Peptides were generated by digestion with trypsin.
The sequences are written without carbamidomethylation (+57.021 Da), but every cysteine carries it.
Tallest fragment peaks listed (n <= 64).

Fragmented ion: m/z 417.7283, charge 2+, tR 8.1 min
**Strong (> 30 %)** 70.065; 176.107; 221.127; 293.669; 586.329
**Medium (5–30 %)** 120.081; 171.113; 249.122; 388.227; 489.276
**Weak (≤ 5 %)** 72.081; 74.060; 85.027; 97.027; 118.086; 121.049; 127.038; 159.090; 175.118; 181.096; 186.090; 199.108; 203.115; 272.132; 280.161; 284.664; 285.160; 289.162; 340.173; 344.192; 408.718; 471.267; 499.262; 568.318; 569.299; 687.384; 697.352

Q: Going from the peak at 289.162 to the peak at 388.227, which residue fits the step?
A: The residue matching the gap of 99.065 is valine (V), residue mass 99.068.

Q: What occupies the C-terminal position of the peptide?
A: Arginine, written R.

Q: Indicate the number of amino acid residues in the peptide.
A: Residue count: 7.

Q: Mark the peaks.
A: y1+ = 175.118 | y2+ = 289.162 | y3+ = 388.227 | y4+ = 489.276 | y5+ = 586.329 | y5++ = 293.669 | y6+ = 687.384 | y6++ = 344.192 | b2+ = 249.122 | y2-NH3+ = 272.132 | y4-H2O+ = 471.267 | y5-H2O+ = 568.318 | y5-NH3+ = 569.299 | y5-H2O++ = 284.664 | y5-NH3++ = 285.160 | a2+ = 221.127 | precursor-H2O++ = 408.718 | int(TP-CO) = 171.113 | int(TP-H2O) = 181.096 | int(TP) = 199.108 | P immonium = 70.065 | V immonium = 72.081 | T immonium = 74.060 | F immonium = 120.081

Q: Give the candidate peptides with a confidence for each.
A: FTPTVNR
P(correct): 0.99
Not ruled out: n/a

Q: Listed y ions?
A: y1, y2, y3, y4, y5 and y6.

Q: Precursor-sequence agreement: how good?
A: Taking 417.7271 as the calculated m/z, the error equals +3.0 ppm.

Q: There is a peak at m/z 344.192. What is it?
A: The peak at m/z 344.192 is the ion y6++, which here means the last 6 residues (TPTVNR), charge 2+.

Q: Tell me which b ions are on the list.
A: b2.